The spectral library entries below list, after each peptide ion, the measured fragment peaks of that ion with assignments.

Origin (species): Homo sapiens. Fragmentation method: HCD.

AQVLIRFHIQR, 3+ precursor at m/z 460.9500
129.103 [6.3] / 166.051 [15.2] /
175.120 [23.2] = y1 / 182.130 [3.4] /
183.078 [26.1] = b2-17 / 185.166 [5.4] = int(VL-28) /
199.182 [8.7] / 200.104 [31.6] = b2 /
213.161 [4.4] = int(VL) / 286.152 [3.2] = y2-17 /
299.174 [4.2] = b3 / 303.180 [5.9] = y2 /
359.030 [8.6] / 414.275 [10.2] /
416.264 [8.0] = y3 / 420.237 [3.9] = y6-17^2 /
428.752 [5.6] = y6^2 / 431.265 [10.2] /
431.598 [11.1] / 447.798 [6.3] /
449.599 [3.6] / 476.782 [4.5] = y7-17^2 /
482.352 [3.4] = int(VLIR) / 485.294 [16.5] = y7^2 /
533.324 [5.8] = y8-17^2 / 541.837 [62.2] = y8^2 /
553.325 [7.3] = y4 / 582.859 [6.2] = y9-17^2 /
591.371 [100.0] = y9^2 / 646.887 [26.7] = y10-17^2 /
655.403 [6.7] = y10^2 / 656.410 [7.0] /
668.411 [7.7] / 700.394 [14.2] = y5 /
766.477 [5.5] / 839.467 [5.6] = y6-17 /
851.570 [3.8] / 879.565 [3.6] /
952.557 [5.5] = y7-17 / 1007.617 [6.1]
Match confidence: 0.99

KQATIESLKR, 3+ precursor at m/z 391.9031
110.072 [33.1] / 129.103 [53.8] /
136.076 [9.9] / 149.024 [33.1] /
158.092 [9.7] = y1-17 / 175.119 [55.8] = y1 /
177.077 [23.1] / 205.072 [97.5] /
240.135 [9.6] = b2-17 / 252.169 [23.2] = y4^2 /
256.003 [30.4] / 274.187 [55.7] /
303.213 [23.1] = y2 / 307.684 [10.6] = y5-18^2 /
362.000 [19.2] / 375.019 [25.6] /
380.224 [10.4] / 386.230 [22.6] = parent-17^3 /
386.564 [28.3] = parent-17^3 M+1 / 403.232 [9.6] /
411.236 [16.8] = b4-18 / 412.223 [11.8] = b4-17 /
416.297 [22.0] = y3 / 423.756 [11.0] = y7^2 /
429.245 [17.1] = b4 / 451.214 [17.6] /
459.273 [16.8] = y8^2 / 485.776 [100.0] /
503.331 [65.1] = y4 / 514.297 [24.9] = y9-18^2 /
514.797 [33.4] = y9-17^2 / 515.291 [10.5] /
534.285 [33.4] / 542.331 [13.8] = b5 /
614.361 [16.2] = y5-18 / 632.373 [62.9] = y5 /
697.365 [30.2] / 700.399 [27.9] /
745.459 [13.4] = y6 / 846.502 [14.2] = y7
Match confidence: 0.99